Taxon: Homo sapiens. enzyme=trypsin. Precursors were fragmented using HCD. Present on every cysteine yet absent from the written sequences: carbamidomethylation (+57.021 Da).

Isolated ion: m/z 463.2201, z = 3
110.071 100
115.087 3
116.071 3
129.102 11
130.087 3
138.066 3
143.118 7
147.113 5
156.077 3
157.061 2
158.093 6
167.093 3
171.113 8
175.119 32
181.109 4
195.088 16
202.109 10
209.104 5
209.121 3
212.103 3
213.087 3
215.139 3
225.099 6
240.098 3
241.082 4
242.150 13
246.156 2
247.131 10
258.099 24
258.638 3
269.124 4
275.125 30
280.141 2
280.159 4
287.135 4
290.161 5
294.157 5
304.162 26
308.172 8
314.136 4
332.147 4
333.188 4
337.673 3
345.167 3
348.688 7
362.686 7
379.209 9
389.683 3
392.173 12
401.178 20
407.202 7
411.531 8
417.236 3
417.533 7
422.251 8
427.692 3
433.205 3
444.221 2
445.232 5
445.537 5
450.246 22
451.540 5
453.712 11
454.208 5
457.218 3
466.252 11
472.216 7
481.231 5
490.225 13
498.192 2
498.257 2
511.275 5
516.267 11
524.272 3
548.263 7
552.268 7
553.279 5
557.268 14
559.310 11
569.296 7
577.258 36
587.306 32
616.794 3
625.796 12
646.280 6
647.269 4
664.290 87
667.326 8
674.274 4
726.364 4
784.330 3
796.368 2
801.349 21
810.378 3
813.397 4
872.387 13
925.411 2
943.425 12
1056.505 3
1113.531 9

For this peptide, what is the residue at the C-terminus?
Arginine (R).

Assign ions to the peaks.
- Imm-H, 110.071
- y6, 664.290
- y5, 577.258
- y1, 175.119
- b6, 587.306
- b2, 275.125
- y2, 304.162
- y7, 801.349
- y7^2+, 401.178
- int. HG, 195.088
- y11^2+, 557.268
- y8, 872.387
- int. GLA, 242.150
- y4, 490.225
- y9, 943.425
- y12^2+, 625.796
- y7-H2O^2+, 392.173
- a6, 559.310
- b5, 516.267
- a2, 247.131
- y11, 1113.531
- int. HGLA, 379.209
- int. GL, 171.113
- int. HGL, 308.172
- y12^3+, 417.533
- b7^2+, 362.686
- int. GL-CO, 143.118
- b6-H2O, 569.296
- y11-H2O^2+, 548.263
- y9^2+, 472.216
- int. HS, 225.099
- y6-H2O, 646.280
- y1-NH3, 158.093
- int. AH, 209.104
- b6^2+, 294.157
- b4, 445.232
- b3, 332.147
- y2-NH3, 287.135
- y6-NH3, 647.269
- int. AH-CO, 181.109
- b3-H2O, 314.136
- a4, 417.236
- y12-H2O^2+, 616.794
- y8-H2O^2+, 427.692
- y10, 1056.505
- y7-NH3, 784.330
- precursor-H2O^3+, 457.218
- y3, 433.205
- b5^2+, 258.638
- b2^2+, 138.066
- int. HG-CO, 167.093
- int. AAH, 280.141
- b5-H2O, 498.257
- y9-H2O, 925.411

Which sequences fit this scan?
1. HHGLAAHSSGEER, almost certain, 99%